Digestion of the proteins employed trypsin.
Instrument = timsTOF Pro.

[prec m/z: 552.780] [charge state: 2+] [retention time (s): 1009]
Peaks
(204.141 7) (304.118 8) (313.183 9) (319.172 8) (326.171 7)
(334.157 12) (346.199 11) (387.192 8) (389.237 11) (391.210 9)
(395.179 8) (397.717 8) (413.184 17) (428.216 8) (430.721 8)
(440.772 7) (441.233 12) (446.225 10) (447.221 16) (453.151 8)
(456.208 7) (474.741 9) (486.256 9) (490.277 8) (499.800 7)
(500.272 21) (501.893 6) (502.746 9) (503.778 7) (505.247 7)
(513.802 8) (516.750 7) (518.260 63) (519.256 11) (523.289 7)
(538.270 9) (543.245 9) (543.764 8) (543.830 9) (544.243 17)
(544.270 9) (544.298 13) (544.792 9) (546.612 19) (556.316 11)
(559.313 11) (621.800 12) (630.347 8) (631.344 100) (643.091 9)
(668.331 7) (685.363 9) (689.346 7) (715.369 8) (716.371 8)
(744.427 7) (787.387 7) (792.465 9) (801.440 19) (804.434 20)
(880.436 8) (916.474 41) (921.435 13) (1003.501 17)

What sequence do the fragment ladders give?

The precursor sits at m/z 552.780 with charge 2+, so the neutral mass is 1103.545 Da.

y series (read from the C-terminus; start 19.018, water plus a proton):
y(n) 447.221: +428.203 = a gap of unknown composition
y(n) 518.260: +71.039 = A
y(n) 631.344: +113.084 = L/I
y(n) 744.427: +113.083 = L/I
y(n) 801.440: +57.013 = G
y(n) 916.474: +115.034 = D
y(n) 1003.501: +87.027 = S
Last y -> MH+ (whole peptide): 101.05 = T

With a proton (1.007) as the starting point, the b ladder from the N-terminus reads:
b(n) 304.118: +303.111 = a gap of unknown composition
b(n) 715.369: +411.251 = a gap of unknown composition
Delta mass, final b ion to full peptide (MH+ minus water): 371.17 = a gap of unknown composition

Given the precursor mass, the b ion at 715.369 and the y ion at 447.221 break bonds that are 57.03 apart: G

These singly charged ions give only part of the sequence: TSDGLLAG[371.17 Da]. L stands for leucine or isoleucine, which have the same mass.

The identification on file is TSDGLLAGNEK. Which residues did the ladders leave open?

Gap 371.17 -> NEK (371.180)
Total: 1103.546 Da calculated, 1103.545 Da from the precursor.

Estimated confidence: 99%
Annotated peaks:
447.221 → y4
518.260 → y5
631.344 → y6
744.427 → y7
801.440 → y8
916.474 → y9
1003.501 → y10
304.118 → b3
715.369 → b8
456.208 → b5-H2O
544.270 → precursor-NH3^2